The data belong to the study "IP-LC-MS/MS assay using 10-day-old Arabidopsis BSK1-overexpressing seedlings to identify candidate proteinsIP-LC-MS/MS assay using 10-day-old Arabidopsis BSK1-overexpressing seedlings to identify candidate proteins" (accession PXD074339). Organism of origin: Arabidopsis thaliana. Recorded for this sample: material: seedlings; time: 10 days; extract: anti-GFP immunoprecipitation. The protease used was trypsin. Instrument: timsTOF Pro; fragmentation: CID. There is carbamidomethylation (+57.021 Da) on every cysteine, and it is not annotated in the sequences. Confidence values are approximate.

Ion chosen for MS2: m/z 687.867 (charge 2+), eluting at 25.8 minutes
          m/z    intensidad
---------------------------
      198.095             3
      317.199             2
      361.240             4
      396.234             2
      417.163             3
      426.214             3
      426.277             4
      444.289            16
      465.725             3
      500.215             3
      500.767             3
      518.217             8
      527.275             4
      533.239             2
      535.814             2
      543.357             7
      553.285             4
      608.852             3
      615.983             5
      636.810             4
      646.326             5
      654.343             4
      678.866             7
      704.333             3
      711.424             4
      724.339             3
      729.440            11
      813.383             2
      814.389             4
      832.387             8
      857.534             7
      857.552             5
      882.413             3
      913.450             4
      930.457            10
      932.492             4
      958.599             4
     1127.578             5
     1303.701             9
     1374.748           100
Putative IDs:
1. ASEETKWVPVTK (high, 99%)
Modified residues: none
Elemental formula: C62H99N15O20
Residues whose order the peaks leave open: S2-E4, P9-V10, T11-K12
Peak identities: 1374.75 (precursor) | 444.29 (y_4) | 729.44 (y_6) | 1303.70 (y_11) | 518.22 (b_5) | 832.39 (b_7) | 543.36 (y_5) | 678.87 (precursor-H2O²⁺) | 857.53 (y_7) | 1127.58 (b_10) | 711.42 (y_6-H2O) | 958.60 (y_8) | 913.45 (b_8-H2O) | 814.39 (b_7-H2O) | 426.28 (y_4-H2O) | 417.16 (b_4) | 535.81 (y_9-NH3²⁺)